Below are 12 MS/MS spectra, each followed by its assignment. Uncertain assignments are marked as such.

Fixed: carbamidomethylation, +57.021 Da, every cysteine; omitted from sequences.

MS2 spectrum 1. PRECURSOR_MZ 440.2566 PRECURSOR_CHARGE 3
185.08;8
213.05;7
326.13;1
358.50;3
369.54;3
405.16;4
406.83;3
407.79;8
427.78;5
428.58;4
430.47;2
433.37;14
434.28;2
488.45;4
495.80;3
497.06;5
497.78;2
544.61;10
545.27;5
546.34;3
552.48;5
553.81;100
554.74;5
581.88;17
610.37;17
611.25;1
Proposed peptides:
1. VLLQGK(+4.03)GDSEHK(+4.03)	0.99
Identified fragments: 185.08: a2+ | 213.05: b2+ | 433.37: y8++ | 553.81: y10++ | 610.37: y11++

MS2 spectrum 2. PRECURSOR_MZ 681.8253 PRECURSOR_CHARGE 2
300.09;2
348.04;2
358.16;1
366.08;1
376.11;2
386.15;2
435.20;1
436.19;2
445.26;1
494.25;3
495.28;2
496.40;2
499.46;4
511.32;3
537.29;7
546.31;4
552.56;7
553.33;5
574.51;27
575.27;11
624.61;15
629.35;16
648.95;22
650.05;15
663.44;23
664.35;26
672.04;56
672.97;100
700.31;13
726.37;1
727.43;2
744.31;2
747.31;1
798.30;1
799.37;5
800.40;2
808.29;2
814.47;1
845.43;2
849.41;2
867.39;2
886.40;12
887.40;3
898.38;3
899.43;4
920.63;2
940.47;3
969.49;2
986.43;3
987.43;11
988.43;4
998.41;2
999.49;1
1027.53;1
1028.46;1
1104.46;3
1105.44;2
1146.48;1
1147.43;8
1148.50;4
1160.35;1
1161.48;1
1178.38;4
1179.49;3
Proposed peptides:
1. NTCTSVYTK(+8.01)DR(+10.01)	0.99
Identified fragments: 300.09: y2+ | 348.04: a3+ | 436.19: y3+ | 494.25: y8++ | 537.29: y4+ | 574.51: y9++ | 624.61: y10++ | 672.97: p-H2O++ | 700.31: y5+ | 799.37: y6+ | 800.40: y6+ M+1 | 886.40: y7+ | 887.40: y7+ M+1 | 987.43: y8+ | 988.43: y8+ M+1 | 1147.43: y9+ | 1148.50: y9+ M+1 | 1178.38: b10+ | 1179.49: b10+ M+1

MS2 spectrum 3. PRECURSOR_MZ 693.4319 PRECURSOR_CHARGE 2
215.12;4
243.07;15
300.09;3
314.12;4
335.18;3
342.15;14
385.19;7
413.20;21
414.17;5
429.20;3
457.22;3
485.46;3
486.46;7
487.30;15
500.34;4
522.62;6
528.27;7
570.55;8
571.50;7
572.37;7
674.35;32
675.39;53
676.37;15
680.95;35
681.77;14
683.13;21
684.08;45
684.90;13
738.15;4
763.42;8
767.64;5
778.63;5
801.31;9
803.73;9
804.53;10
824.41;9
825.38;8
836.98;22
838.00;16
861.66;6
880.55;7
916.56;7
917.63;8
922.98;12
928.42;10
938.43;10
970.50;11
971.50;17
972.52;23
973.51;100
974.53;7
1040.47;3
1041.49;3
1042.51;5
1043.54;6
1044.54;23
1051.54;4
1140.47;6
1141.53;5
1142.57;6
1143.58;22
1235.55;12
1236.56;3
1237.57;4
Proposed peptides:
1. LEVAPISDIIAIK(+4.03)	0.99
Identified fragments: 215.12: a2+ | 243.07: b2+ | 314.12: a3+ | 335.18: y3+ | 342.15: b3+ | 385.19: a4+ | 413.20: b4+ | 414.17: b4+ M+1 | 487.30: y9++ | 572.37: y11++ | 676.37: y6+ | 684.08: p-H2O++ | 763.42: y7+ | 825.38: b8+ | 938.43: b9+ | 973.51: y9+ | 974.53: y9+ M+1 | 1044.54: y10+ | 1051.54: b10+ | 1143.58: y11+ | 1235.55: b12+ | 1236.56: b12+ M+1

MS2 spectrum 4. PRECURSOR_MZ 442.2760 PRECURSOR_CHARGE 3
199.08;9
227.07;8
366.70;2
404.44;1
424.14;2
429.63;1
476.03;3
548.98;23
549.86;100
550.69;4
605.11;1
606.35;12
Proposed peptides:
1. LLFQNLWK(+4.03)PR(+6.02)	0.80
2. something unlisted	0.20
Identified fragments: 199.08: a2+ | 227.07: b2+ | 549.86: y8++ | 606.35: y9++

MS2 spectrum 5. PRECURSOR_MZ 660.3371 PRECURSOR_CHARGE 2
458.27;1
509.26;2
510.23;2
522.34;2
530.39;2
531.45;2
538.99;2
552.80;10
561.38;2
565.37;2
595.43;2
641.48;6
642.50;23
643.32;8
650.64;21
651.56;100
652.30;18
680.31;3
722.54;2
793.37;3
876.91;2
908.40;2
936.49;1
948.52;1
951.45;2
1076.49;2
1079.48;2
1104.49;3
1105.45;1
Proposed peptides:
1. QSPVDIDTHTAK(+8.01)	0.90
Identified fragments: 510.23: b5-NH3+ | 552.80: y10++ | 565.37: y5+ | 651.56: p-H2O++ | 652.30: p-NH3++ | 680.31: y6+ | 793.37: y7+ | 908.40: y8+ | 1076.49: b10-H2O+ | 1104.49: y10+ | 1105.45: y10+ M+1

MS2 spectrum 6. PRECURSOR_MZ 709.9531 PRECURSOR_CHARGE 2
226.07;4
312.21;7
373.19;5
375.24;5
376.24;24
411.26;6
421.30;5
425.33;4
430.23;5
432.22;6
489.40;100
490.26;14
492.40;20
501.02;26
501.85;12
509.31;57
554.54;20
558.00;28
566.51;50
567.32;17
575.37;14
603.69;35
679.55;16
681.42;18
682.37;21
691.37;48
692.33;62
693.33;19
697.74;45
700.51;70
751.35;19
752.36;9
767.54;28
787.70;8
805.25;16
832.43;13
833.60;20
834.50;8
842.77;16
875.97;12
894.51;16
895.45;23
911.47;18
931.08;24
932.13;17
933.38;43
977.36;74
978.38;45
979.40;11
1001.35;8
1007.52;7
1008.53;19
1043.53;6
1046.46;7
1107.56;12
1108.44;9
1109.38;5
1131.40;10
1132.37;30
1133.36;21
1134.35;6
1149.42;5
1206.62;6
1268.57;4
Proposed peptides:
1. LVVVLCNLK(+4.03)PQK(+4.03)	0.70
2. something unlisted	0.30
Identified fragments: 312.21: b3+ | 376.24: y3+ | 411.26: b4+ | 554.54: y9++ | 603.69: y10++ or y5-H2O+ | 700.51: p-H2O++ | 894.51: b8-NH3+ | 895.45: y7+ | 911.47: b8+ | 1008.53: y8+ | 1043.53: b9+ | 1107.56: y9+ | 1108.44: y9+ M+1 | 1206.62: y10+ | 1268.57: b11+

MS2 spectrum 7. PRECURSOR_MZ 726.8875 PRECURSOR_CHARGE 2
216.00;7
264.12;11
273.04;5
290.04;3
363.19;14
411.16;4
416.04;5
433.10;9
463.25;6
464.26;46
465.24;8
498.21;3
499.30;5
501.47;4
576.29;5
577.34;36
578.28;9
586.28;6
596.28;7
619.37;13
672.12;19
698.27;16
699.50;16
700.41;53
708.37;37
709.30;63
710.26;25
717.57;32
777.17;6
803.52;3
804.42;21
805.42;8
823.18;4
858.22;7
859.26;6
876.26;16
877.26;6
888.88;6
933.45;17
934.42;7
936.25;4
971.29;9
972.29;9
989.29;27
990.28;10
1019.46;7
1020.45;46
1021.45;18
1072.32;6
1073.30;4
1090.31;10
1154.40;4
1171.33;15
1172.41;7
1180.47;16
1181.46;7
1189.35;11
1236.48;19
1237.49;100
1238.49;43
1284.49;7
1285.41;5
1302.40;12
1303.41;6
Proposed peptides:
1. SQGCSEQVLTVLK(+4.03)	0.99
Identified fragments: 216.00: b2+ | 264.12: y2+ | 273.04: b3+ | 363.19: y3+ | 416.04: b4-NH3+ | 433.10: b4+ | 464.26: y4+ | 465.24: y4+ M+1 | 577.34: y5+ | 578.28: y5+ M+1 | 619.37: y11++ | 717.57: p-H2O++ | 777.17: b7+ | 804.42: y7+ | 805.42: y7+ M+1 | 858.22: b8-H2O+ | 876.26: b8+ | 877.26: b8+ M+1 | 933.45: y8+ | 934.42: y8+ M+1 | 971.29: b9-H2O+ | 972.29: b9-NH3+ | 989.29: b9+ | 990.28: b9+ M+1 | 1020.45: y9+ | 1021.45: y9+ M+1 | 1072.32: b10-H2O+ | 1090.31: b10+ | 1171.33: b11-H2O+ | 1180.47: y10+ | 1181.46: y10+ M+1 | 1189.35: b11+ | 1237.49: y11+ | 1238.49: y11+ M+1 | 1284.49: b12-H2O+ | 1302.40: b12+ | 1303.41: b12+ M+1

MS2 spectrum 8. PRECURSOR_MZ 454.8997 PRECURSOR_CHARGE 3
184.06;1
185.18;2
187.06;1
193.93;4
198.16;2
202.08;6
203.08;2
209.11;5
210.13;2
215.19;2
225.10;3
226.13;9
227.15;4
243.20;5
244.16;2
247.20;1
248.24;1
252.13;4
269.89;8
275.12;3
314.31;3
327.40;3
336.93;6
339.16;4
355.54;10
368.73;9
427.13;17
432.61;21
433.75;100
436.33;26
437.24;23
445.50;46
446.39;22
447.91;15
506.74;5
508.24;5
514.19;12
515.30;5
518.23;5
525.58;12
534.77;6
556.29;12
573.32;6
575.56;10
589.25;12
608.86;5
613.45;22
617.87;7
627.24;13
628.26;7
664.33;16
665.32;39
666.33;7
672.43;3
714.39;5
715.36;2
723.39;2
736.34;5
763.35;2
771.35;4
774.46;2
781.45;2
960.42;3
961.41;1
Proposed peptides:
1. HNVYIM(+15.99)ADKQK	0.99
Identified fragments: 202.08: y3++ | 252.13: b2+ | 275.12: y2+ | 314.31: b5++ | 368.73: y6++ | 506.74: y8++ | 514.19: b4+ | 515.30: b4+ M+1 | 518.23: y4+ | 556.29: y9++ | 589.25: y5+ | 608.86: b10++ | 613.45: y10++ | 627.24: b5+ | 628.26: b5+ M+1 | 736.34: y6+ | 960.42: b8+ | 961.41: b8+ M+1

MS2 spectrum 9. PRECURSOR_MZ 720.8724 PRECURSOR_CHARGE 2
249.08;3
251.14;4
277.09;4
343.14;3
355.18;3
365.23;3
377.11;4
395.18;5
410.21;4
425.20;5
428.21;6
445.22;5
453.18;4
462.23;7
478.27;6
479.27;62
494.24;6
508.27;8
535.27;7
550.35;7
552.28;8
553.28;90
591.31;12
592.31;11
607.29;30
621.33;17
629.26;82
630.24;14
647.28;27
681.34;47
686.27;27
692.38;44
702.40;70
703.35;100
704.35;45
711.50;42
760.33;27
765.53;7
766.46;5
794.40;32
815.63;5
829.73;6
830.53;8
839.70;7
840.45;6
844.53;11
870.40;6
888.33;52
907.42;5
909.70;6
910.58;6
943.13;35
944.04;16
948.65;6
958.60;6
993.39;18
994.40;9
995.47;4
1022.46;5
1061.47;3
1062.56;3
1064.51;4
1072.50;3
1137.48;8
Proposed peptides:
1. GFVDDIIQPSSTR(+6.02)	0.99
Identified fragments: 535.27: y5-H2O+ | 553.28: y5+ | 629.26: b6-H2O+ | 630.24: b6-H2O+ M+1 | 647.28: b6+ | 681.34: y6+ | 692.38: y12++ | 711.50: p-H2O++ | 760.33: b7+ | 794.40: y7+ | 870.40: b8-H2O+ | 888.33: b8+ | 907.42: y8+ | 1022.46: y9+ | 1072.50: b10+ | 1137.48: y10+

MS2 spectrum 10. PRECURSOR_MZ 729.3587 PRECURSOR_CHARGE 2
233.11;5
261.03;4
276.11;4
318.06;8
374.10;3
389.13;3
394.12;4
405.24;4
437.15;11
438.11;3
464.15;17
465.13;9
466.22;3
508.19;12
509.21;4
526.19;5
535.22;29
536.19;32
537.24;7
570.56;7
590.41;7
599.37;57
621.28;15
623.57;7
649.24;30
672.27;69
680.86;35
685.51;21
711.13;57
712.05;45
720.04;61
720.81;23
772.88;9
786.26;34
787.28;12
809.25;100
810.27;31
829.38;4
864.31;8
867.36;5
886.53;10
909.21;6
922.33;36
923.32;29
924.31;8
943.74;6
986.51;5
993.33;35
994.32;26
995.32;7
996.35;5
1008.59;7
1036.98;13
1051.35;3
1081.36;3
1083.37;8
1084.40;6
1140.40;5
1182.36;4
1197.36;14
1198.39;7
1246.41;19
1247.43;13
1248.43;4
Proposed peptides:
1. PYGFAIHHAGMTR	0.99
Identified fragments: 233.11: a2+ | 261.03: b2+ | 276.11: y2+ | 318.06: b3+ | 389.13: y3-H2O+ | 405.24: y7++ | 437.15: a4+ | 464.15: y4+ | 465.13: b4+ | 466.22: b4+ M+1 | 508.19: a5+ | 526.19: b10++ | 535.22: y5+ | 536.19: b5+ | 537.24: b5+ M+1 | 599.37: y11++ | 649.24: b6+ | 672.27: y6+ | 680.86: y12++ | 720.04: p-H2O++ | 786.26: b7+ | 787.28: b7+ M+1 | 809.25: y7+ | 810.27: y7+ M+1 | 922.33: y8+ | 993.33: y9+ | 1051.35: b10+ | 1140.40: y10+ | 1182.36: b11+ | 1197.36: y11+ | 1198.39: y11+ M+1

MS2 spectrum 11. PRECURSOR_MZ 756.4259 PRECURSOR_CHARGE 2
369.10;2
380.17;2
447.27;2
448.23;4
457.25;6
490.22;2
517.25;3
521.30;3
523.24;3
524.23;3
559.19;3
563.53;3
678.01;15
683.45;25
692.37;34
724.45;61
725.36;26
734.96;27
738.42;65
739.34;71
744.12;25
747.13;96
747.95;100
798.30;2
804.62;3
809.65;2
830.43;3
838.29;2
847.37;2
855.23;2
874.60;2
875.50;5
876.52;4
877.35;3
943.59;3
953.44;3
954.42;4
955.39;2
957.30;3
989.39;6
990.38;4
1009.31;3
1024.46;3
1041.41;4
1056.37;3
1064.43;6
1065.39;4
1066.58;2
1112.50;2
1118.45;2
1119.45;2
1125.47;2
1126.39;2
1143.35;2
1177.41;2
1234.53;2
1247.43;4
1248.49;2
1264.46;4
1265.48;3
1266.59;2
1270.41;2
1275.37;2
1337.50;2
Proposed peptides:
1. K(+4.03)K(+4.03)EEPSQNDISPK(+4.03)	0.40
2. something unlisted	0.60
Identified fragments: 448.23: y4+ | 523.24: b4+ | 747.13: p-H2O++ | 989.39: y9+ | 990.38: y9+ M+1 | 1064.43: b9+ | 1065.39: b9+ M+1 | 1118.45: y10+ | 1119.45: y10+ M+1 | 1264.46: b11+ | 1265.48: b11+ M+1

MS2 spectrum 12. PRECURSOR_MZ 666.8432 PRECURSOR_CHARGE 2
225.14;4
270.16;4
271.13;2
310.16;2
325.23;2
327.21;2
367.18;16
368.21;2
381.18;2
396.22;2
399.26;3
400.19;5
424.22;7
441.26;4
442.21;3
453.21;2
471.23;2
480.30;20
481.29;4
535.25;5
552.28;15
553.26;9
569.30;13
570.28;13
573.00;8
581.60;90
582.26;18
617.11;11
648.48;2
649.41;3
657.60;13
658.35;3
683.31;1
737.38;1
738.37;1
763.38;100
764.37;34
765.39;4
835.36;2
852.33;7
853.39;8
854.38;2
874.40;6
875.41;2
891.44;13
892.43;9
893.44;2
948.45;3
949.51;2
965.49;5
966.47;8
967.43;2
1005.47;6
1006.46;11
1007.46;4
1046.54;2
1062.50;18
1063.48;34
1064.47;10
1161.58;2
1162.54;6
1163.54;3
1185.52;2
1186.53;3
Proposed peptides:
1. VAVGNQ(+0.98)PADIGYK	0.70
2. VAVGN(+0.98)QPADIGYK	0.30
The fragments leave the site open.
Identified fragments (first sequence): 270.16: b3+ | 310.16: y2+ | 327.21: b4+ | 367.18: y3+ | 368.21: y3+ M+1 | 424.22: b5-NH3+ | 441.26: b5+ | 480.30: y4+ | 481.29: y4+ M+1 | 552.28: b6-H2O+ | 570.28: b6+ | 581.60: y11++ | 657.60: p-H2O++ | 738.37: b8+ | 763.38: y7+ | 764.37: y7+ M+1 | 835.36: b9-H2O+ | 853.39: b9+ | 854.38: b9+ M+1 | 874.40: y8-H2O+ | 892.43: y8+ | 893.44: y8+ M+1 | 948.45: b10-H2O+ | 966.47: b10+ | 967.43: b10+ M+1 | 1005.47: b11-H2O+ | 1006.46: y9+ | 1007.46: y9+ M+1 | 1063.48: y10+ | 1064.47: y10+ M+1 | 1162.54: y11+ | 1163.54: y11+ M+1 | 1186.53: b12+

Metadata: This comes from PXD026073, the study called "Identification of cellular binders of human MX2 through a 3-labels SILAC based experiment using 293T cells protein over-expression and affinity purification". The origin of the sample is Homo sapiens. SILAC-labelled 293T cells transfected with tagged constructs; streptavidin affinity purification; pooled samples on SDS-PAGE, in-gel trypsin digestion; nanoLC C18 reversed phase, Orbitrap Velos Pro, data-dependent Top20 CID. Digestion of the proteins employed trypsin. Mass spectrometer used: LTQ Orbitrap Velos. The fragment scans are low resolution (about ±0.5 m/z).